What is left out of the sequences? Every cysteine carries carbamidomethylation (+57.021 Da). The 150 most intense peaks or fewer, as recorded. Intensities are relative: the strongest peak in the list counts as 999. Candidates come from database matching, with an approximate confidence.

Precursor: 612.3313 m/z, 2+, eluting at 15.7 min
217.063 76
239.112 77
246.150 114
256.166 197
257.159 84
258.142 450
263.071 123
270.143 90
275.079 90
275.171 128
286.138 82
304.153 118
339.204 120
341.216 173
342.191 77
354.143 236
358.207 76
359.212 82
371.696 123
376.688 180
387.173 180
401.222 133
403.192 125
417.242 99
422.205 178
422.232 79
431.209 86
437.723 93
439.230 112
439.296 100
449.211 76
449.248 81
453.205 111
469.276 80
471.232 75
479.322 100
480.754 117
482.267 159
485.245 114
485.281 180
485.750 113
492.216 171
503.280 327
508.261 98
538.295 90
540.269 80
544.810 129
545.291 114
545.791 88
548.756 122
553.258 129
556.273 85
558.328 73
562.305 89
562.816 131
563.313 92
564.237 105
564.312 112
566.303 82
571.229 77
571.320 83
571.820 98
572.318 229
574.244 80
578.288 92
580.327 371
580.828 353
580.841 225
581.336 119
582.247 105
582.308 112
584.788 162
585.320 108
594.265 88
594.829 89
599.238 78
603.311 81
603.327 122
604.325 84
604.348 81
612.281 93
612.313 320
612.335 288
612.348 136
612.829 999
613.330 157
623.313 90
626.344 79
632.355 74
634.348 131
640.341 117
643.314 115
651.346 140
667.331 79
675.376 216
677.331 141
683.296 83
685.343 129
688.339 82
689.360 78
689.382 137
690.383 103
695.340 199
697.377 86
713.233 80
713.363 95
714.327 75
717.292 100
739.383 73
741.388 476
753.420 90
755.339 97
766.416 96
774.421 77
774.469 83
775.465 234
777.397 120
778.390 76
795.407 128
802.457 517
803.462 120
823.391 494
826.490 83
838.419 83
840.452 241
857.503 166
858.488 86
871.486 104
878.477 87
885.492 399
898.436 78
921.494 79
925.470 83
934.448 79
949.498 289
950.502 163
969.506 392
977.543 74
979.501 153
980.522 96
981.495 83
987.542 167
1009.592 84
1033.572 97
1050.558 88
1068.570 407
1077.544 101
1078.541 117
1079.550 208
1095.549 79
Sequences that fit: {"RTQVFGLM[Oxidation]QK": 0.90}
Monoisotopic mass: 1222.6492 Da; Explained intensity: 22%; Cleavages seen: 6 of 9; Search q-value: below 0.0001; Observed mass: 1222.648 Da
Assignments: b7 (802.457) | y2-NH3 (258.142) | b8-CH4SO (885.492) | precursor-CH4SO²⁺ (580.327) | precursor-CH4SO²⁺ isotope (580.828) | b8 (949.498) | precursor²⁺ (612.335) | y6-CH4SO (675.376) | b4 (485.281) | y3 (422.205) | b8 isotope (950.502) | b6 (689.382) | y2 (275.171) | precursor-H2O²⁺ (603.327) | b7 isotope (803.462) | b9 isotope (1078.541) | b6 isotope (690.383) | b9 (1077.544) | y2-H2O (257.159) | a8 (921.494) | y3-CH4SO (358.207) | b5 (632.355) | y6 (739.383)

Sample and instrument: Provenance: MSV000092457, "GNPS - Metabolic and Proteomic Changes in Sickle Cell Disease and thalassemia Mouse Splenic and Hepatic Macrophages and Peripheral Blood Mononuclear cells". The sample was sourced from Mus musculus. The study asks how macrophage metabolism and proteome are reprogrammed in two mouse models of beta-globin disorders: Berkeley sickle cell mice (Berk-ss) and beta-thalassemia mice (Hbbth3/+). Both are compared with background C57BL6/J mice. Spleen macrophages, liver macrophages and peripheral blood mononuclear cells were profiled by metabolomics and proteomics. The sample: material: spleen macrophages; health: beta-thalassemia; genotype: Hbbth3/+ (heterozygous beta1/beta2 globin deletion). Enzyme: trypsin. Spectra were acquired on timsTOF Pro 2.